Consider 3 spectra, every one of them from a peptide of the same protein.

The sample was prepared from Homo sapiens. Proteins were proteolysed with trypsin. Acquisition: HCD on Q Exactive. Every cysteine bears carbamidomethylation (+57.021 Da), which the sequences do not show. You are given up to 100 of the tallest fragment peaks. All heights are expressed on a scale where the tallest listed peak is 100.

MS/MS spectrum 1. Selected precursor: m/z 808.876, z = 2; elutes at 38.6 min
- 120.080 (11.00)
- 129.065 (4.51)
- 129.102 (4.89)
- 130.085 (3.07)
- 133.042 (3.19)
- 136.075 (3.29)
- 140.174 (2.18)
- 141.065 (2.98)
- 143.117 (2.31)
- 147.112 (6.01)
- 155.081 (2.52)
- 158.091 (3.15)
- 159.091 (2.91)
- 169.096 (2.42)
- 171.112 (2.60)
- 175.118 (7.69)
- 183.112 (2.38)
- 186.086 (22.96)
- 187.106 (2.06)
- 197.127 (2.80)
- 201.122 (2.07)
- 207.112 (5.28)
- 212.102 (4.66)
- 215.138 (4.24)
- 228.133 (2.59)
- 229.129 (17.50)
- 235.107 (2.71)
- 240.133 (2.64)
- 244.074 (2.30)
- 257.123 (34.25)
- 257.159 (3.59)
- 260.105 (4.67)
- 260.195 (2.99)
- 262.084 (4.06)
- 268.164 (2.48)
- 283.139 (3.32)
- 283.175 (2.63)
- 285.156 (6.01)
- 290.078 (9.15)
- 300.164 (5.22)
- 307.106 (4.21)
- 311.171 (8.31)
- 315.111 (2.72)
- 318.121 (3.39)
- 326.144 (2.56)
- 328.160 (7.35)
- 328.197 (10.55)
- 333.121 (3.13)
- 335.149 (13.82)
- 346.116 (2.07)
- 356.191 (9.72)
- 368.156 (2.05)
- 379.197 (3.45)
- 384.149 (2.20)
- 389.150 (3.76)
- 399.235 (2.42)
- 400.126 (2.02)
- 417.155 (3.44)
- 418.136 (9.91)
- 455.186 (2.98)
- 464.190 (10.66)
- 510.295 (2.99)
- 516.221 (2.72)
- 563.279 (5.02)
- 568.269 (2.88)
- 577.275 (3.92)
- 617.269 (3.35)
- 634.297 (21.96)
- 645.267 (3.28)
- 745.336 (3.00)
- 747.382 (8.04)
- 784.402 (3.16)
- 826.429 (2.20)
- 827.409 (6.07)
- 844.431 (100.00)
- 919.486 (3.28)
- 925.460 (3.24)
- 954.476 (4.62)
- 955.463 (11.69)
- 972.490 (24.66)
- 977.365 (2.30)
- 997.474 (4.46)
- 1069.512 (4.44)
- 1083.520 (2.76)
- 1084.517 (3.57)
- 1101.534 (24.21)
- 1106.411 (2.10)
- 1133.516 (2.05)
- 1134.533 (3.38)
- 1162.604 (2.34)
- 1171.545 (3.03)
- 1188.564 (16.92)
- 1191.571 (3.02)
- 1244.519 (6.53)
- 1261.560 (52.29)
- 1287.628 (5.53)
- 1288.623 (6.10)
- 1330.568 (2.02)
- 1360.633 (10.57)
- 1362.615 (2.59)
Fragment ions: 129.065 = b2 | 133.042 = immonium C(cam) | 143.117 = internal AV-CO | 158.091 = a3 | 171.112 = internal AV | 175.118 = y1 | 186.086 = b3 | 228.133 = internal GAV | 229.129 = a4 | 257.123 = b4 | 260.105 = internal VC | 262.084 = internal CE-CO | 268.164 = internal PLG | 285.156 = internal GGAV | 290.078 = internal CE | 318.121 = y2-NH3 | 328.197 = a5 | 335.149 = y2 | 356.191 = b5 | 389.150 = internal VCE | 400.126 = internal CEQ-H2O | 418.136 = internal CEQ | 464.190 = y3 | 516.221 = b6 | 577.275 = y4 | 617.269 = y5-NH3 | 634.297 = y5 | 645.267 = b7 | 747.382 = y6 | 826.429 = y7-H2O | 827.409 = y7-NH3 | 844.431 = y7 | 954.476 = y8-H2O | 955.463 = y8-NH3 | 972.490 = y8 | 1083.520 = y9-H2O | 1084.517 = y9-NH3 | 1101.534 = y9 | 1261.560 = y10 | 1360.633 = y11
Proposed peptide: AGGAVCEQPLGLECR - confident

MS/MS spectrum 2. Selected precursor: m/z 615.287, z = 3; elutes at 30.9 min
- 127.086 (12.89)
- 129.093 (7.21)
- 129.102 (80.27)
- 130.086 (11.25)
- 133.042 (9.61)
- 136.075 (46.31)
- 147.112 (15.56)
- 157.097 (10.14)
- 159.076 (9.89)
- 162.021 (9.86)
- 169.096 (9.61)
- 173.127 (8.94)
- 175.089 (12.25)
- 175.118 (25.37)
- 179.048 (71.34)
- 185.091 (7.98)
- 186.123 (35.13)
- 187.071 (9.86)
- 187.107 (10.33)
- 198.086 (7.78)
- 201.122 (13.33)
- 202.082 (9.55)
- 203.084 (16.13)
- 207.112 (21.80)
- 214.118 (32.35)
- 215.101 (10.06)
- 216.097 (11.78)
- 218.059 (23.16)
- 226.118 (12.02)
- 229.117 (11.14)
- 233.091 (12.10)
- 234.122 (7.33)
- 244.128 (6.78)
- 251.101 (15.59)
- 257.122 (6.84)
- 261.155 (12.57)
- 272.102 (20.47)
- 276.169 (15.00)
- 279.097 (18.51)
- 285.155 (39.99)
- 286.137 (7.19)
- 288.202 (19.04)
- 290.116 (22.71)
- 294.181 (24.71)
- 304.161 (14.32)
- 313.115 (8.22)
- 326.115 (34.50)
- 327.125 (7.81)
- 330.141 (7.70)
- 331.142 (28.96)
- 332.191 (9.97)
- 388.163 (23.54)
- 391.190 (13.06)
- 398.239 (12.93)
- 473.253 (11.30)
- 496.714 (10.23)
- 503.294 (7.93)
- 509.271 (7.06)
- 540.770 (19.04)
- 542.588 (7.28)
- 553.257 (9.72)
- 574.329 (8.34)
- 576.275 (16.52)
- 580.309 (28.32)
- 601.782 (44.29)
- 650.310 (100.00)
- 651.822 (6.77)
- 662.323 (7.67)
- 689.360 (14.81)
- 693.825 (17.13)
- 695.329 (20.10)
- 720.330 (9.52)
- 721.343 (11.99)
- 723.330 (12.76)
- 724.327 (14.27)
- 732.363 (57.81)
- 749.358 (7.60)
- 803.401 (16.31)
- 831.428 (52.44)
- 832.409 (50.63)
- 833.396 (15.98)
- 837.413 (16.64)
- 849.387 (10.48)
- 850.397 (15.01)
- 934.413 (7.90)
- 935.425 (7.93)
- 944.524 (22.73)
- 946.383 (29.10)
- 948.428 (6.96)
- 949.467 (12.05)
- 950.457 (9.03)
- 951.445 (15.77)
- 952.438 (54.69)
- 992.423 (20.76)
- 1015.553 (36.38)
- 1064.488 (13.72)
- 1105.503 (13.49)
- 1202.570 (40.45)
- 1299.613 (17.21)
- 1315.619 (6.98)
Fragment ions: 133.042 = immonium C(cam) | 136.075 = immonium Y | 175.118 = y1 | 202.082 = b2 | 288.202 = y2 | 313.115 = b3-NH3 | 330.141 = b3 | 496.714 = y7^2 | 553.257 = y8^2 | 580.309 = y4 | 601.782 = y9^2 | 650.310 = y10^2 | 693.825 = y11^2 | 695.329 = y5 | 992.423 = y7 | 1105.503 = y8 | 1202.570 = y9 | 1299.613 = y10
Proposed peptide: NSQQSPPLCHDYELR - confident

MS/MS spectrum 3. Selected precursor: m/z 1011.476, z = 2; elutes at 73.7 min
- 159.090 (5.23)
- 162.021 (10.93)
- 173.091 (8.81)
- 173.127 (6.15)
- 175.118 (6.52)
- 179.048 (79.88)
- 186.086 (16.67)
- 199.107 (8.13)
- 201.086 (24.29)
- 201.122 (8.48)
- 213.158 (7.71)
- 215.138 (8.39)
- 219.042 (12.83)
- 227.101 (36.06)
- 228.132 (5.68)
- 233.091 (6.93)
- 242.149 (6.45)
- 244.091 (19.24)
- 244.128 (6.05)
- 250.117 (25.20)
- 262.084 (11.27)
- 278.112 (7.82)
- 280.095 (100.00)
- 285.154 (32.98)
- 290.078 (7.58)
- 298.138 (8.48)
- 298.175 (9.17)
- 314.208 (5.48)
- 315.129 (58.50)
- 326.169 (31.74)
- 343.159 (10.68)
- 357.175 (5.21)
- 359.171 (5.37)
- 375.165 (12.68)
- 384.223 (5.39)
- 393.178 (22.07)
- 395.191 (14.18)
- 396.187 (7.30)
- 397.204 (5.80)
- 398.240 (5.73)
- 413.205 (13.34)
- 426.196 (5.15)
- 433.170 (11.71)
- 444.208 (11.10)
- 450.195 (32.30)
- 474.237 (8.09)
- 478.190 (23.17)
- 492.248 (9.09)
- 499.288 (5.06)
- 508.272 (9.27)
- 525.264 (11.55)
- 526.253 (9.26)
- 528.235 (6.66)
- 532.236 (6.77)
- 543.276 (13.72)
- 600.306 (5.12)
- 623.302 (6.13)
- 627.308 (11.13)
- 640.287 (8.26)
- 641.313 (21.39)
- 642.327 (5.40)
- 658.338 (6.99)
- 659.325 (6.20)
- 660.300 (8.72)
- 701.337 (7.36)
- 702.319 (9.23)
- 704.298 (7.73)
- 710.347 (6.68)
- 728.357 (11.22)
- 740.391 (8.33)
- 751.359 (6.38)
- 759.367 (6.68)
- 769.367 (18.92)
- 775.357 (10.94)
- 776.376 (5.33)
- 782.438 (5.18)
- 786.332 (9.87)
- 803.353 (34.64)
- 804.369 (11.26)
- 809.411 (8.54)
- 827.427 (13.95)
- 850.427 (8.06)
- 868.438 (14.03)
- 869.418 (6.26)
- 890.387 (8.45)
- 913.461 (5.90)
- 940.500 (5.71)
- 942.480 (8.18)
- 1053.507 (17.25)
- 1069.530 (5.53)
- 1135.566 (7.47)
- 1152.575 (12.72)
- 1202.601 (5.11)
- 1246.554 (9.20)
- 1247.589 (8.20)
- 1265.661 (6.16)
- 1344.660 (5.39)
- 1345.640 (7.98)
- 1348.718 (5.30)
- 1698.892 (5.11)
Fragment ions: 173.091 = a2 | 179.048 = y1 | 201.086 = b2 | 262.084 = y2-H2O | 280.095 = y2 | 285.154 = internal QVG | 314.208 = internal VLT | 315.129 = b3 | 326.169 = internal PEV | 343.159 = internal DQV | 357.175 = internal IDQ | 375.165 = y3-H2O | 384.223 = internal VGQV | 393.178 = y3 | 398.240 = internal GQVL | 444.208 = internal SIDQ | 450.195 = a4 | 474.237 = y4-H2O | 478.190 = b4 | 492.248 = y4 | 641.313 = internal PEVSID | 660.300 = y6-NH3 | 759.367 = y7-NH3 | 775.357 = a7 | 786.332 = b7-NH3 | 803.353 = b7 | 890.387 = b8 | 1246.554 = b11
Proposed peptide: AENYPEVSIDQVGQVLTC - confident

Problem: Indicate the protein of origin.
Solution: Mucin-5B (MUC5B, Q9HC84).